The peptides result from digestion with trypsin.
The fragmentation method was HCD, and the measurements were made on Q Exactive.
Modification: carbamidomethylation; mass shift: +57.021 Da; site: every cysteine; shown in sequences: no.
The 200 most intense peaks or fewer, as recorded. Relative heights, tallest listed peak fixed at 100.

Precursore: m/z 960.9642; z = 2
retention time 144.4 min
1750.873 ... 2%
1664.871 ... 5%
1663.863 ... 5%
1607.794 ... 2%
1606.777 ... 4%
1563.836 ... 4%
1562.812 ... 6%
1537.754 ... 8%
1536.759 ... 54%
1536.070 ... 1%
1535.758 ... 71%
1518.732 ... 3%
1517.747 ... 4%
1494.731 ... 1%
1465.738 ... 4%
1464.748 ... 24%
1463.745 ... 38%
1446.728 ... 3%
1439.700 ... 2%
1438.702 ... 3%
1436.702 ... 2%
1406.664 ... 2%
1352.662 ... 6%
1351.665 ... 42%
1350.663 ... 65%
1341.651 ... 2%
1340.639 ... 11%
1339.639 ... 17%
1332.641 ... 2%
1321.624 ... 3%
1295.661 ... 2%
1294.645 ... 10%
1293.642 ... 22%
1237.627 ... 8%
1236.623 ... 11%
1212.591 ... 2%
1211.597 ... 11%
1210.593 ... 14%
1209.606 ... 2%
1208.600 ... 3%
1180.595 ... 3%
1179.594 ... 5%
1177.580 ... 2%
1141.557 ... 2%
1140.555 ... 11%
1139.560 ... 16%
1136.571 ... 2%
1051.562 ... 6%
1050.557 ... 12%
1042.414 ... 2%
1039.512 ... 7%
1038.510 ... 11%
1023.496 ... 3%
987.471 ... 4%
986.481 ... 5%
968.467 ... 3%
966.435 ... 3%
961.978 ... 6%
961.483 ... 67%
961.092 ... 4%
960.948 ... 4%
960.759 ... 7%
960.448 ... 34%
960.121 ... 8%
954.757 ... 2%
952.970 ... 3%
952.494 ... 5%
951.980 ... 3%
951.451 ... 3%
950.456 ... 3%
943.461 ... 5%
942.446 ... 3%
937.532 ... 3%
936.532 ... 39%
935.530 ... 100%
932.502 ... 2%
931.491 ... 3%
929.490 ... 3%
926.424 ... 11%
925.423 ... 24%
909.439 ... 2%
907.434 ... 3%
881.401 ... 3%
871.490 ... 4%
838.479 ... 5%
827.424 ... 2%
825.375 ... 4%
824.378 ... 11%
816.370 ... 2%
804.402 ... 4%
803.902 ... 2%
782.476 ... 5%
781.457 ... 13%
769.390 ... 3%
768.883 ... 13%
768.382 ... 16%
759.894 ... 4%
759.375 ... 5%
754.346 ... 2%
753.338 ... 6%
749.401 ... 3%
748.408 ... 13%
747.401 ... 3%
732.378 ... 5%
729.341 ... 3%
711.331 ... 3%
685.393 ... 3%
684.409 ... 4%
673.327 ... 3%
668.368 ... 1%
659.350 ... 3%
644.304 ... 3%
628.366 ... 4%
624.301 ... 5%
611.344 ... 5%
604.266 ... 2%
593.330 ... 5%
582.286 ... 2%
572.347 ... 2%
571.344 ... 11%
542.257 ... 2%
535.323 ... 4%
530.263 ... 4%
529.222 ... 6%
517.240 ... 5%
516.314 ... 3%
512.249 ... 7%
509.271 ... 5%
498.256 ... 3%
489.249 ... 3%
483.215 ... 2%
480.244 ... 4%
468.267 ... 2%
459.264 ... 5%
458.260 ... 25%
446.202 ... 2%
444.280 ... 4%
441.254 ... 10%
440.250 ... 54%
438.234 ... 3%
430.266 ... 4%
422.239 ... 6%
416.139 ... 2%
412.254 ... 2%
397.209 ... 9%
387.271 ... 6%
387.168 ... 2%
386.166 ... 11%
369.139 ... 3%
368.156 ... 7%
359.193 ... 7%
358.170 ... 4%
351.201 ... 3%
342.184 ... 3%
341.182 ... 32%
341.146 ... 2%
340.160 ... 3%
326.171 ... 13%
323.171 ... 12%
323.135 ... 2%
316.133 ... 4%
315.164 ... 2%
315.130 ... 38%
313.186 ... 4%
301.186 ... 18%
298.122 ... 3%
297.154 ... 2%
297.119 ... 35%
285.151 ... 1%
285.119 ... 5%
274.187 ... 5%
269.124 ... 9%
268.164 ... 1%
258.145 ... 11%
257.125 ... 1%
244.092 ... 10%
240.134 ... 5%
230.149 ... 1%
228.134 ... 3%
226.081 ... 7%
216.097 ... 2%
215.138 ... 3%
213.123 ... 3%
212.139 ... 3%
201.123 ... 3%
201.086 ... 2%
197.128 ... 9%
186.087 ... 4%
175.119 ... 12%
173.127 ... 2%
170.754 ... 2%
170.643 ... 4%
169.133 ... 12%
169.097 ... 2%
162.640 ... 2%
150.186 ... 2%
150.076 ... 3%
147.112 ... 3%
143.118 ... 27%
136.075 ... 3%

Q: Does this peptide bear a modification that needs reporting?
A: None.

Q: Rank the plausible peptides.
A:
1) ENAAPVEATITAEDASGFK (99%)

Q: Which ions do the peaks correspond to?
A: 147.112: y1, 216.097: a2, 226.081: b2-H2O, 240.134: internal AAP, 244.092: b2, 257.125: internal NAA, 268.164: internal APV, 297.119: b3-H2O, 298.122: b3-H2O isotope, 315.130: b3, 316.133: b3 isotope, 326.171: internal PVE, 351.201: y3, 358.170: a4, 368.156: b4-H2O, 369.139: b4-NH3, 386.166: b4, 387.168: b4 isotope, 397.209: internal APVE, 438.234: y4, 483.215: b5, 498.256: internal PVEAT, 509.271: y5, 582.286: b6, 611.344: internal PVEATI, 624.301: y6, 711.331: b7, 753.338: y7, 754.346: y7 isotope, 759.375: y15-H2O++, 768.382: y15++, 768.883: y15++ isotope, 769.390: y15++ 2nd isotope, 803.902: y16++, 804.402: y16++ isotope, 824.378: y8, 825.375: y8 isotope, 925.423: y9, 926.424: y9 isotope, 1038.510: y10, 1039.512: y10 isotope, 1139.560: y11, 1140.555: y11 isotope, 1141.557: y11 2nd isotope, 1210.593: y12, 1211.597: y12 isotope, 1212.591: y12 2nd isotope, 1321.624: y13-H2O, 1339.639: y13, 1340.639: y13 isotope, 1341.651: y13 2nd isotope, 1438.702: y14, 1439.700: y14 isotope, 1517.747: y15-H2O, 1518.732: y15-NH3, 1535.758: y15, 1536.759: y15 isotope, 1537.754: y15 2nd isotope